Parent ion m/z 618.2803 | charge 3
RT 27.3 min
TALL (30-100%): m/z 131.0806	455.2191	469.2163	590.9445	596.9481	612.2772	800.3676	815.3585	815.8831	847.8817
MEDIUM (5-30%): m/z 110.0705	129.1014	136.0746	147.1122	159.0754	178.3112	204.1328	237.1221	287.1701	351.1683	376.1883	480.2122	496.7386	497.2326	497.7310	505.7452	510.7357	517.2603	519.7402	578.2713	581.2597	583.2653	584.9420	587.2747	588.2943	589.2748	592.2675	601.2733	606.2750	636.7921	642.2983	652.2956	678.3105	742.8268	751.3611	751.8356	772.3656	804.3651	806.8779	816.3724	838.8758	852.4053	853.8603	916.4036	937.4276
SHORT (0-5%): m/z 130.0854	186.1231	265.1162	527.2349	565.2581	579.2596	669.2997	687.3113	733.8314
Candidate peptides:
1) SASWRPDHTYATEM[+15.9949]GK 99%
Elemental formula: C79H117N23O27S
Error: -1.0 ppm
Intensity explained: 76%
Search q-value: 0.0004
Observed mass: 1851.819 Da
Ion assignments:
612.2772: parent-H2O+++
131.0806: a2+
596.9481: parent-CH4SO+++
800.3676: b7+
847.8817: y14++
815.3585: y7+
815.8831: y14-CH4SO++
469.2163: b8++
519.7402: b9++
510.7357: b9-H2O++
751.3611: y7-CH4SO+
588.2943: b5+
652.2956: y6+
937.4276: b8+
581.2597: y5+
159.0754: b2+
916.4036: y8+
110.0705: imm(H)
592.2675: b10-H2O++
838.8758: y14-H2O++
129.1014: y1-H2O+
852.4053: y8-CH4SO+
601.2733: b10++
351.1683: y3+
287.1701: y3-CH4SO+
678.3105: b12-H2O++
237.1221: int TY-CO
804.3651: y13++
517.2603: y5-CH4SO+
742.8268: b13-H2O++
772.3656: y13-CH4SO++
636.7921: b11++
480.2122: y4+
204.1328: y2+
136.0746: imm(Y)
853.8603: b15++
751.8356: b13++
147.1122: y1+
186.1231: y2-H2O+
687.3113: b12++
527.2349: y9++
265.1162: int TY
130.0854: y1-NH3+

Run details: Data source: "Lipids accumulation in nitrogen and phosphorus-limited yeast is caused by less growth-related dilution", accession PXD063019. The study's record names Yarrowia lipolytica and Rhodotorula toruloides. Recorded for this sample: strain: IFO0880; material: cells; method: label-free data-dependent acquisition, Orbitrap Fusion Lumos. Digestion protease: trypsin. Spectra were acquired by HCD fragmentation.